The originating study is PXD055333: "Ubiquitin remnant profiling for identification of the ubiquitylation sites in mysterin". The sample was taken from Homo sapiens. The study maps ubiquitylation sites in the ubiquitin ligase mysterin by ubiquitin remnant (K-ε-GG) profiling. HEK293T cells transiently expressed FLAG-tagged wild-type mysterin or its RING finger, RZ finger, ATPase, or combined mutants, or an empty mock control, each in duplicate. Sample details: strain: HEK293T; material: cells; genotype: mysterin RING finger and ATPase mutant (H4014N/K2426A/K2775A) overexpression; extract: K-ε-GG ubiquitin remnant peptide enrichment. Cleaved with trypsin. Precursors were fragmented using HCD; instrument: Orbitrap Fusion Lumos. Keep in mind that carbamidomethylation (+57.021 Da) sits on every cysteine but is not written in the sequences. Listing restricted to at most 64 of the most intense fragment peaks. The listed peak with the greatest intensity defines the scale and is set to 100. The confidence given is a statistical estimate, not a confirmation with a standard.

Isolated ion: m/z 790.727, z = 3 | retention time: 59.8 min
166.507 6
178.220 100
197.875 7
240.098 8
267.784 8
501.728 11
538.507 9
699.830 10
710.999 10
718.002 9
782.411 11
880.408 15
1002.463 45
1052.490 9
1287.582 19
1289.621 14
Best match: AIQQAVGSSLQGDLPNDK[GG]DGSR, probability 60%
Neutral mass: 2369.159 Da
Explained peaks: 1002.463 = y(8)+; 1287.582 = y(11)+; 880.408 = y(16)++; 501.728 = y(8)++; 699.830 = y(12)-NH3++